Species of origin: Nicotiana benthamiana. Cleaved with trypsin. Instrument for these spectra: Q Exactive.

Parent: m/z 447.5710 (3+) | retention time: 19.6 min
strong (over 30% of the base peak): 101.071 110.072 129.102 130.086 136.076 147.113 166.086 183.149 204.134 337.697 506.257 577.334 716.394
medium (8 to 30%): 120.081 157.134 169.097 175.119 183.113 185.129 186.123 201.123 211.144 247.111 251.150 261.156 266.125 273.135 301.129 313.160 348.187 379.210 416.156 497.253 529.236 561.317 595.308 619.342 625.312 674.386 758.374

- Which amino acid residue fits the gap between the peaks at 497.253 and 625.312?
  The difference is 128.059, which corresponds to glutamine (Q), residue mass 128.059.

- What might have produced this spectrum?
  VM(+15.99)IHQPLGTSGGK
Conf.: 99%

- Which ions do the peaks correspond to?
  {"101.071": "imm Q", "110.072": "imm H", "129.102": "y1-H2O+", "130.086": "y1-NH3+", "147.113": "y1+", "166.086": "y4-NH3++", "183.113": "b2-CH4SO+", "183.149": "int PL-CO", "186.123": "y2-H2O+", "204.134": "y2+", "211.144": "int PL", "247.111": "b2+", "251.150": "int IH", "261.156": "y3+", "266.125": "int HQ", "313.160": "b5++", "348.187": "y4+", "379.210": "int IHQ", "497.253": "b4+", "506.257": "y6+", "561.317": "b5-CH4SO+", "619.342": "y7+", "625.312": "b5+", "716.394": "y8+"}

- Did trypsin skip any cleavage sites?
  None present.